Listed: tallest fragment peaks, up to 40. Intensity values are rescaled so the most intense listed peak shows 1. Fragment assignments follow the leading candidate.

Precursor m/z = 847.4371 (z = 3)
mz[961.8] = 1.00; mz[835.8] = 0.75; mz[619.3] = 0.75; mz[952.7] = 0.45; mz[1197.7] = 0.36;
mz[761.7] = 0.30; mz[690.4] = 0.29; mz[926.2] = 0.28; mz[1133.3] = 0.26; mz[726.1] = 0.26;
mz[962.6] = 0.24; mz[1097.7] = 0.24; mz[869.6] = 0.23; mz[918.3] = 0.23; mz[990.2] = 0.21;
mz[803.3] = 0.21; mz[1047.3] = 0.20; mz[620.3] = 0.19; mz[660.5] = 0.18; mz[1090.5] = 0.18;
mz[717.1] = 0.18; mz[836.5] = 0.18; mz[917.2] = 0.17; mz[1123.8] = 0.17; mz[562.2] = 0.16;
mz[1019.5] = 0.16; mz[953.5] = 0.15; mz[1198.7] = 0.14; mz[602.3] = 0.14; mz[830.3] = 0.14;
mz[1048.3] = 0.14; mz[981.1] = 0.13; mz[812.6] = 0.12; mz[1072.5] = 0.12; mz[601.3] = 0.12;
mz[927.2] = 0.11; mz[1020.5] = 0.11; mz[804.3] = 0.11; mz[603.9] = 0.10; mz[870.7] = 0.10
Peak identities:
562.2: y5
619.3: y6
690.4: y7
803.3: y8
918.3: y9
1019.5: y10
1090.5: y11
726.1: b14²⁺
761.7: b15²⁺
926.2: b18²⁺
961.8: b19²⁺
990.2: b20²⁺
1047.3: b21²⁺
1097.7: b22²⁺
1133.3: b23²⁺
1197.7: b24²⁺
601.3: y6-H2O
1072.5: y11-H2O
603.9: b12-H2O²⁺
717.1: b14-H2O²⁺
917.2: b18-H2O²⁺
952.7: b19-H2O²⁺
981.1: b20-H2O²⁺
602.3: y12²⁺ or y6-NH3
620.3: y6 M+1
804.3: y8 M+1
1020.5: y10 M+1
ID: QAQTQAGTHTVTIIATDIAGNTAEK, probability 99%
Mods: none; Elemental formula: C106H178N32O40; Theoretical neutral mass: 2539.2878 Da; Precursor error: +0.7 ppm; Bond coverage: 11 of 24; Observed mass: 2539.289 Da

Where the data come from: Species in the dataset: Bathymodiolus thermophilus and Bathymodiolus azoricus. Sample conditions: material: gill tissue. The sample was digested using trypsin. Fragment masses are of low resolution, good to about 0.5 m/z.